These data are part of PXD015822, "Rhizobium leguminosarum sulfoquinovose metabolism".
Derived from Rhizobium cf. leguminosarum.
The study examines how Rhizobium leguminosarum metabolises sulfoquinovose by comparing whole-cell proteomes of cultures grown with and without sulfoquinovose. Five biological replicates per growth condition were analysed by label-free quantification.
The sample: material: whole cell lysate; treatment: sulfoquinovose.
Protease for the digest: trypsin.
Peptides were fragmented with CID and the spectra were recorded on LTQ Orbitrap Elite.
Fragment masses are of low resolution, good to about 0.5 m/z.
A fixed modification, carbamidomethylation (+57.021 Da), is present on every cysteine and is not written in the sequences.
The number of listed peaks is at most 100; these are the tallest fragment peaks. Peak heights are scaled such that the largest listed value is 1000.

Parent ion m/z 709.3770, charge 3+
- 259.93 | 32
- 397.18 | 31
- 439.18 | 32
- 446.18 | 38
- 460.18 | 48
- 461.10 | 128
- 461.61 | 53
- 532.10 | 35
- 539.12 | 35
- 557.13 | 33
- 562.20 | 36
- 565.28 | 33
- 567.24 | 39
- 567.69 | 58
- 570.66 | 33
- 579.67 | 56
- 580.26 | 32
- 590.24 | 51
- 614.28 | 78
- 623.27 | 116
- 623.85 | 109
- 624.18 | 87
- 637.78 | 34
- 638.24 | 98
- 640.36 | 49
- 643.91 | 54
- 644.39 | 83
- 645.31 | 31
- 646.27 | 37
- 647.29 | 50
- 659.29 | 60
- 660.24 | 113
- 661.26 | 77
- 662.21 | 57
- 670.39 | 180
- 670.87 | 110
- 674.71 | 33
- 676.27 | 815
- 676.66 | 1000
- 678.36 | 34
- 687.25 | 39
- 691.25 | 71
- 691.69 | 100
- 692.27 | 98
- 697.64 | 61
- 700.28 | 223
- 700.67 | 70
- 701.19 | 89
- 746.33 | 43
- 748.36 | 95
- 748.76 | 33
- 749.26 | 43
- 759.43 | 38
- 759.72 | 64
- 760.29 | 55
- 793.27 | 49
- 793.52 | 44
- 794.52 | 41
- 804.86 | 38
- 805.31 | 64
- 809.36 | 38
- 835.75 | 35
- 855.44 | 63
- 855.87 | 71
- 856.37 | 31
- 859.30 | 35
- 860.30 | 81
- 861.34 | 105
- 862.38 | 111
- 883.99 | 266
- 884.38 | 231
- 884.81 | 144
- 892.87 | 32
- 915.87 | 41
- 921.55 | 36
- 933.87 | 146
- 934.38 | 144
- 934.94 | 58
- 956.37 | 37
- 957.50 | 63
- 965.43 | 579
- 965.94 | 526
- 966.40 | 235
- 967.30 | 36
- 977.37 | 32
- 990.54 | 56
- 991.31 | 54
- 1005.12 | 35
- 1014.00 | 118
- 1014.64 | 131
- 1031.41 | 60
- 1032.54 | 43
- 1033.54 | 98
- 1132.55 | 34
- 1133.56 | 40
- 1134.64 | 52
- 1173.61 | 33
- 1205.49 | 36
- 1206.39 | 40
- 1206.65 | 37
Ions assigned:
ion	m/z
y4	446.18
b17+++	623.27
y17+++	644.39
y18+++	676.66
y12++	691.69
y13++	748.36
y7	793.52
y16++	883.99
y8	921.55
b17++	933.87
y17++	965.43
y18++	1014.00
b11	1205.49
Shortlist: {"VPYGTLLCVSDKPLHGELK": "good"}
PTMs: only the fixed ones
Elemental formula: C96H156N24O28S
Matched intensity: 28%